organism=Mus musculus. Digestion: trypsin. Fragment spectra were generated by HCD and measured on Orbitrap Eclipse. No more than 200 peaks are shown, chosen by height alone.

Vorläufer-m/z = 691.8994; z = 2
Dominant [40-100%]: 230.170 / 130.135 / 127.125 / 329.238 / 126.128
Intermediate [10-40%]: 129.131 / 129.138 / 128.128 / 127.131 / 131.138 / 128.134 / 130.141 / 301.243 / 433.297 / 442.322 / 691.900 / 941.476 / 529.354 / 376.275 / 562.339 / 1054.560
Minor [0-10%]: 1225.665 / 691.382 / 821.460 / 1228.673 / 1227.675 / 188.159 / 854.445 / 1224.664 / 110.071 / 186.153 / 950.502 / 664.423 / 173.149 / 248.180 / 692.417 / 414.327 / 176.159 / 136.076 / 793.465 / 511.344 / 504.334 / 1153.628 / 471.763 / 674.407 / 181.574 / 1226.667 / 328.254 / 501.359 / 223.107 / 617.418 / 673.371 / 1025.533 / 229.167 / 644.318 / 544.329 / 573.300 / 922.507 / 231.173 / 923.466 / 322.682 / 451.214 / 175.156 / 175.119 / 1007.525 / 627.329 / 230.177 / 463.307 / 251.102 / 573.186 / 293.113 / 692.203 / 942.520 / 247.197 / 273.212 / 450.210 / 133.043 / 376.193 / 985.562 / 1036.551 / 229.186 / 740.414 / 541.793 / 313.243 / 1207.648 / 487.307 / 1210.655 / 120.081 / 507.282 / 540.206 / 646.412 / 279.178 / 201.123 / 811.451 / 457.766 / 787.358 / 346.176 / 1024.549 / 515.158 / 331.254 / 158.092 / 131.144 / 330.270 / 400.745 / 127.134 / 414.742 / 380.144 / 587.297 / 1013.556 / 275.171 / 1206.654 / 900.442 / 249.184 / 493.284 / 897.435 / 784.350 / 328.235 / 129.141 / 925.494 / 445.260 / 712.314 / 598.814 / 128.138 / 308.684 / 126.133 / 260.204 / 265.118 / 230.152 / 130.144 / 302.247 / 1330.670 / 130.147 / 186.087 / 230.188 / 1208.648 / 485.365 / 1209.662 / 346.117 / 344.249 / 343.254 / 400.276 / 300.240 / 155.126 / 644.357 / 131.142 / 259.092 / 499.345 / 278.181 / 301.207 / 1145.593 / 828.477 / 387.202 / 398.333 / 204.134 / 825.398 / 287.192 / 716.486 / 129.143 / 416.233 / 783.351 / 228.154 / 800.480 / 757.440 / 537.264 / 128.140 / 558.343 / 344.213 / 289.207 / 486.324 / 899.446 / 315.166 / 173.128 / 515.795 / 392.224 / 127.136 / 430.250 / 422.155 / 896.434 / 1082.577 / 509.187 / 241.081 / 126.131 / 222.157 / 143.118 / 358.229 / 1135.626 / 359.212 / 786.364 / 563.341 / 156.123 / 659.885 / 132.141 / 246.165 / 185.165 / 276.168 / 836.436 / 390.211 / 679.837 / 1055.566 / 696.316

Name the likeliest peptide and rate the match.
1) (tmt)-VISYEEGK(tmt), probability 99%

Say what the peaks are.
126.128 is reporter ion, 126.131 is reporter ion, 126.133 is reporter ion, 127.125 is reporter ion, 127.131 is reporter ion, 127.134 is reporter ion, 127.136 is reporter ion, 128.128 is reporter ion, 128.134 is reporter ion, 128.138 is reporter ion, 128.140 is reporter ion, 129.131 is reporter ion, 129.138 is reporter ion, 129.141 is reporter ion, 129.143 is reporter ion, 130.135 is reporter ion, 130.141 is reporter ion, 130.144 is reporter ion, 130.147 is reporter ion, 131.138 is reporter ion, 131.142 is reporter ion, 131.144 is reporter ion, 132.141 is reporter ion isotope, 136.076 is imm(Y), 173.128 is internal IS-28, 201.123 is internal IS, 223.107 is internal SY-28, 230.170 is tag ion, 231.173 is tag ion isotope, 241.081 is internal EE-18, 251.102 is internal SY, 259.092 is internal EE, 265.118 is internal YE-28, 293.113 is internal YE, 301.243 is a1, 302.247 is a1 isotope, 329.238 is b1, 376.275 is y1, 380.144 is internal SYE, 414.327 is a2, 422.155 is internal YEE, 433.297 is y2, 442.322 is b2, 501.359 is a3, 509.187 is internal SYEE, 511.344 is b3-18, 529.354 is b3, 544.329 is y3-18, 562.339 is y3, 563.341 is y3 isotope, 673.371 is y4-18, 674.407 is b4-18, 691.900 is prec^2, 793.465 is a5, 821.460 is b5, 836.436 is y5-18, 854.445 is y5, 922.507 is a6, 923.466 is y6-18, 941.476 is y6, 950.502 is b6, 1007.525 is b7, 1036.551 is y7-18, 1054.560 is y7, 1055.566 is y7 isotope

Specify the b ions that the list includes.
b1, b2, b3, b5, b6 and b7.

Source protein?
GTP-binding protein Rheb (Rheb, Q921J2), residues 128 to 135.